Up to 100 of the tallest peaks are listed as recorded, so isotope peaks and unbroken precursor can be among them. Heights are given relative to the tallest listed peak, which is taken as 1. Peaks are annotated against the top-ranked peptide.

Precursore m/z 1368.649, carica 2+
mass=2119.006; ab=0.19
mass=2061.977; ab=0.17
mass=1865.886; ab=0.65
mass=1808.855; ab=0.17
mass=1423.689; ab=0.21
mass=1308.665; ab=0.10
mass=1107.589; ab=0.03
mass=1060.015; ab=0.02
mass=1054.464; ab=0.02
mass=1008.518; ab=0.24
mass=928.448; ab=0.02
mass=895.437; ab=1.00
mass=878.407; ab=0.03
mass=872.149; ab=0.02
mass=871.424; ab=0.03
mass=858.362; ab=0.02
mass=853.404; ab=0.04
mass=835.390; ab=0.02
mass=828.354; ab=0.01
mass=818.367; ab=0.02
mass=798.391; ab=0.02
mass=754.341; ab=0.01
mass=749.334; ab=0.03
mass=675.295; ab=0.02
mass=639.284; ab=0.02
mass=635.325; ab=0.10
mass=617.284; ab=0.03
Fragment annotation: 635.325: y5, 798.391: y6, 895.437: y7, 1008.518: y8, 1107.589: y9, 1308.665: y11, 1423.689: y12, 1808.855: y16, 1865.886: y17, 2061.977: y19, 2119.006: y20, 1060.015: y20++, 675.295: b7, 871.424: b9, 928.448: b10, 878.407: y7-NH3, 754.341: b8-H2O, 853.404: b9-H2O, 749.334: int. PYC(+71.04)SIN
First choice: ATTEQSGPVGGDNVDSNVLPYC(+71.04)SINK (confidence 0.35)
Precursor neutral mass: 2735.283 Da

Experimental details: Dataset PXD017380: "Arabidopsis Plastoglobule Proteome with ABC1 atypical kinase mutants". Origin (species): Arabidopsis thaliana. Conditions of this sample: strain: Col-0; time: 2.5 weeks growth; medium: soil, 16 hour photoperiod. The protease here was trypsin. MS/MS acquired on Q Exactive.